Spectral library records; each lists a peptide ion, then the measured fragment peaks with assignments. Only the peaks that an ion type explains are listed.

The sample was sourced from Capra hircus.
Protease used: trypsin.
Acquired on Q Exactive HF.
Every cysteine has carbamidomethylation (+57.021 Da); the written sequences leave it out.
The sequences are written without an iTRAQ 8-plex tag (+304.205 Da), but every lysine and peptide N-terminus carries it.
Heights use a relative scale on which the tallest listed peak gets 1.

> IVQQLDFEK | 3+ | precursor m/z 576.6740
```text
* 101.071 [0.428] (immonium Q)
* 102.055 [0.100] (immonium E)
* 305.209 [0.346] (cleaved tag)
* 390.298 [0.130] (a1)
* 418.293 [1.000] (b1)
* 451.315 [0.416] (y1)
* 517.359 [0.500] (b2)
* 562.351 [0.068] (y2-H2O)
* 580.357 [0.164] (y2)
* 645.418 [0.255] (b3)
* 727.427 [0.133] (y3)
* 773.485 [0.163] (b4)
* 842.462 [0.109] (y4)
```
Estimated confidence: 99%

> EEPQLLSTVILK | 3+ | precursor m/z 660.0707
```text
* 101.071 [0.059] (immonium Q)
* 102.055 [0.068] (immonium E)
* 173.129 [0.051] (internal LS-CO)
* 183.113 [0.040] (internal LS-H2O)
* 201.124 [0.067] (internal LS)
* 226.119 [0.271] (internal PQ)
* 305.208 [0.108] (cleaved tag)
* 434.251 [0.285] (b1)
* 451.314 [0.631] (y1)
* 535.301 [0.076] (a2)
* 563.293 [0.851] (b2)
* 564.396 [0.454] (y2)
* 677.485 [0.250] (y3)
* 760.412 [0.117] (a4)
* 788.405 [1.000] (b4)
* 873.491 [0.083] (a5)
* 901.488 [0.588] (b5)
* 964.616 [0.057] (y6)
* 1014.570 [0.098] (b6)
* 1083.591 [0.043] (b7-H2O)
* 1184.633 [0.087] (b8-H2O)
```
Estimated confidence: 99%

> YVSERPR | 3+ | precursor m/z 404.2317
```text
* 102.055 [0.075] (immonium E)
* 112.087 [0.233] (immonium R-NH3)
* 136.076 [1.000] (immonium Y)
* 158.093 [0.088] (y1-NH3)
* 175.119 [0.418] (y1)
* 189.087 [0.089] (internal SE-CO)
* 214.640 [0.194] (y3^2+)
* 217.082 [0.083] (internal SE)
* 254.162 [0.097] (y2-H2O)
* 255.145 [0.396] (y2-NH3)
* 272.172 [0.448] (y2)
* 372.212 [0.077] (y6^2+)
* 373.185 [0.065] (internal SER)
* 398.228 [0.090] (precursor-H2O^3+)
* 411.248 [0.156] (y3-NH3)
* 468.272 [0.708] (b1)
* 540.286 [0.148] (y4-NH3)
* 567.340 [0.060] (b2)
* 627.322 [0.611] (y5-NH3)
* 644.346 [0.106] (y5)
* 726.389 [0.231] (y6-NH3)
* 743.417 [0.112] (y6)
```
Estimated confidence: 99%

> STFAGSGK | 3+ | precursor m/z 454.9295
```text
* 226.161 [0.140] (y1^2+)
* 305.208 [0.463] (cleaved tag)
* 317.694 [0.361] (y4-H2O^2+)
* 392.242 [0.482] (b1)
* 451.314 [0.984] (y1)
* 465.292 [0.165] (a2)
* 475.277 [1.000] (b2-H2O)
* 493.289 [0.999] (b2)
* 508.336 [0.680] (y2)
* 595.366 [0.141] (y3)
* 612.362 [0.366] (a3)
* 622.348 [0.183] (b3-H2O)
* 634.380 [0.117] (y4-H2O)
* 640.356 [0.551] (b3)
* 652.389 [0.291] (y4)
```
Estimated confidence: 99%

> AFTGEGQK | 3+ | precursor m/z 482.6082
```text
* 101.071 [0.120] (immonium Q)
* 102.055 [0.383] (immonium E)
* 305.209 [0.177] (cleaved tag)
* 348.250 [0.075] (a1)
* 376.246 [1.000] (b1)
* 451.314 [0.496] (y1)
* 495.319 [0.182] (a2)
* 523.314 [0.326] (b2)
* 562.346 [0.116] (y2-NH3)
* 579.368 [0.039] (y2)
* 606.350 [0.084] (b3-H2O)
* 619.367 [0.043] (y3-NH3)
* 624.366 [0.069] (b3)
* 636.396 [0.128] (y3)
* 663.372 [0.050] (b4-H2O)
* 681.382 [0.177] (b4)
* 782.433 [0.037] (a5)
* 810.425 [0.052] (b5)
* 822.458 [0.043] (y5)
```
Estimated confidence: 99%

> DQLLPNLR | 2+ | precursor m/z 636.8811
```text
* 101.071 [0.152] (immonium Q)
* 112.087 [0.108] (immonium R-NH3)
* 158.093 [0.188] (y1-NH3)
* 175.119 [0.835] (y1)
* 212.103 [0.499] (internal PN)
* 271.176 [0.121] (y2-NH3)
* 288.205 [0.122] (y2)
* 325.187 [0.262] (internal LPN)
* 385.220 [0.197] (y3-NH3)
* 392.241 [0.229] (a1)
* 420.236 [0.827] (b1)
* 482.272 [0.612] (y4-NH3)
* 499.298 [0.705] (y4)
* 520.298 [0.142] (a2)
* 548.293 [0.595] (b2)
* 595.356 [0.118] (y5-NH3)
* 612.384 [0.268] (y5)
* 633.386 [0.180] (a3)
* 661.379 [0.557] (b3)
* 725.471 [0.243] (y6)
* 774.460 [0.328] (b4)
* 836.498 [0.197] (y7-NH3)
* 853.524 [0.981] (y7)
* 968.555 [1.000] (b6-NH3)
```
Estimated confidence: 99%